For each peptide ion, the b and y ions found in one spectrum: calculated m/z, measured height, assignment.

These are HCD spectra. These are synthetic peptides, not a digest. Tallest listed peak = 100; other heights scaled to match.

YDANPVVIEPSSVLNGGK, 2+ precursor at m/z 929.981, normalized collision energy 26
1100.595 100% (y11)
858.468 84% (y9)
987.511 73% (y10)
1199.663 55% (y12)
1395.784 50% (y14)
698.396 43% (y14++)
464.178 42% (b4)
759.367 32% (b7)
660.299 21% (b6)
872.451 20% (b8)
279.098 18% (b2)
1001.494 14% (b9)
350.135 13% (b3)
1298.731 9% (y13)
561.230 8% (b5)
375.199 7% (y4)
488.283 7% (y5)
755.417 7% (y15++)
261.156 6% (y3)
587.351 2% (y6)
674.383 2% (y7)
761.415 2% (y8)
790.936 2% (y16++)

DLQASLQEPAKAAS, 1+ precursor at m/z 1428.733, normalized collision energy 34
544.309 100% (y6)
357.177 30% (b3)
428.214 29% (b4)
885.431 25% (b8)
515.246 24% (b5)
673.352 19% (y7)
1252.653 18% (b12)
376.219 17% (y4)
628.330 16% (b6)
756.389 14% (b7)
801.410 10% (y8)
1323.690 10% (b13)
229.118 9% (b2)
1001.526 8% (y10)
914.494 7% (y9)
1072.563 5% (y11)
1313.706 5% (y13)
447.256 4% (y5)
1053.521 2% (b10)
1200.622 2% (y12)
982.484 1% (b9)

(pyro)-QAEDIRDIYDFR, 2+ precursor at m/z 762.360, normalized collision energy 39
322.187 100% (y2)
175.119 18% (y1)
1202.532 9% (b10)
427.146 8% (b4)
549.291 7% (y8++)
811.358 5% (b7)
312.119 4% (b3)
183.076 3% (b2)
713.362 3% (y5)
828.389 3% (y6)
540.230 2% (b5)
600.278 2% (y4)
924.442 2% (b8)
437.214 1% (y3)
696.331 1% (b6)

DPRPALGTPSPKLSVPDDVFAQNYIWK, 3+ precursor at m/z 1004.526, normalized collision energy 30
1495.722 100% (y12)
333.192 30% (y2)
992.516 23% (b10)
922.478 20% (y7)
1283.642 20% (y10)
1069.547 18% (y8)
748.364 16% (y12++)
808.431 16% (b8)
723.382 12% (y5)
864.968 12% (b17++)
446.276 9% (y3)
758.928 9% (b15++)
807.454 9% (b16++)
851.441 9% (y6)
147.113 7% (y1)
369.188 7% (b3)
1145.097 7% (b22++)
1168.615 7% (y9)
1010.531 5% (y17++)
1153.097 5% (y20++)
1398.669 5% (y11)
1594.790 5% (y13)
1681.822 5% (y14)
650.362 4% (b6)
665.878 4% (b13++)
905.484 4% (b9)
972.015 4% (b19++)
1217.664 4% (b12)

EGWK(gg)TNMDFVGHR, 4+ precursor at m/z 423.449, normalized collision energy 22
369.199 100% (y3)
431.205 83% (y7++)
488.227 60% (y8++)
365.685 48% (y6++)
538.751 45% (y9++)
730.363 33% (y6)
615.336 30% (y5)
468.268 28% (y4)
308.172 20% (y5++)
440.216 14% (y10+++)
312.178 10% (y2)
175.119 9% (y1)
359.503 8% (y9+++)
502.242 8% (y11+++)
234.638 7% (y4++)
861.404 7% (y7)
287.806 5% (y7+++)
716.336 4% (b5)
156.593 3% (y2++)
187.071 3% (b2)
325.820 3% (y8+++)
185.103 2% (y3++)

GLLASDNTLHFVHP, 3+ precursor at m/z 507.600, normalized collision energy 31
583.783 100% (y10++)
619.302 97% (y11++)
171.113 83% (b2)
116.071 74% (y1)
284.197 49% (b3)
253.130 44% (y2)
636.325 43% (y5)
675.844 33% (y12++)
499.266 29% (y4)
540.267 26% (y9++)
482.754 25% (y8++)
749.409 21% (y6)
352.198 14% (y3)
1166.559 10% (y10)
850.457 9% (y7)
964.500 8% (y8)
1079.527 8% (y9)
425.732 7% (y7++)

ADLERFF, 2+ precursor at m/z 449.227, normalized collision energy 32
711.382 100% (y5)
598.298 81% (y4)
826.409 50% (y6)
469.256 31% (y3)
187.071 24% (b2)
166.086 12% (y1)
585.299 8% (b5)
356.195 5% (y5++)
313.155 4% (y2)
300.155 2% (b3)
732.367 2% (b6)

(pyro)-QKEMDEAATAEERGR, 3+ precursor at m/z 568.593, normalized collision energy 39
545.268 100% (y10++)
602.781 88% (y11++)
668.302 79% (y12++)
240.134 69% (b2)
480.746 69% (y9++)
732.823 52% (y13++)
369.177 43% (b3)
445.228 23% (y8++)
259.146 20% (y4++)
409.709 17% (y7++)
175.119 16% (y1)
232.140 15% (y2)
185.092 13% (b3++)
194.624 11% (y3++)
388.242 11% (y3)
818.411 11% (y7)
717.364 10% (y6)
517.284 7% (y4)
889.449 7% (y8)
359.186 6% (y6++)
500.217 3% (b4)
615.244 3% (b5)
646.327 3% (y5)

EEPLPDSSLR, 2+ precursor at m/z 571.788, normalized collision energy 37
674.347 100% (y6)
462.267 32% (y4)
884.484 28% (y8)
337.677 18% (y6++)
259.092 11% (b2)
577.294 10% (y5)
175.119 6% (y1)
787.431 6% (y7)
356.145 2% (b3)
375.235 2% (y3)
288.203 1% (y2)
394.219 1% (y7++)

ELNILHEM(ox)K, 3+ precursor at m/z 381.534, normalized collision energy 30
560.250 100% (y4)
673.334 69% (y5)
280.628 58% (y4++)
294.148 52% (y2)
337.171 48% (y5++)
147.113 34% (y1)
423.191 29% (y3)
393.713 24% (y6++)
450.734 19% (y7++)
786.418 5% (y6)
243.134 4% (b2)
357.177 2% (b3)

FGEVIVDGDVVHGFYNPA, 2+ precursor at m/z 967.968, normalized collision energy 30
334.140 100% (b3)
187.108 98% (y2)
433.208 62% (b4)
205.097 34% (b2)
1389.643 20% (y13)
546.292 18% (b5)
805.363 18% (y7)
1290.575 17% (y12)
301.151 11% (y3)
1175.548 11% (y11)
1502.727 10% (y14)
1748.828 5% (b16)
645.361 4% (b6)
817.409 4% (b8)
904.431 4% (y8)
1003.500 4% (y9)
932.436 3% (b9)
1267.632 3% (b12)
1471.722 3% (b14)
760.388 2% (b7)
1324.653 2% (b13)
1601.796 2% (y15)
1634.785 2% (b15)
1031.504 1% (b10)
1118.526 1% (y10)

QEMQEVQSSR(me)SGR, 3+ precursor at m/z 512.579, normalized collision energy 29
639.815 100% (y11++)
510.265 96% (y9++)
574.294 69% (y10++)
445.744 51% (y8++)
396.210 27% (y7++)
704.336 25% (y12++)
332.180 9% (y6++)
389.149 6% (b3)
258.108 5% (b2)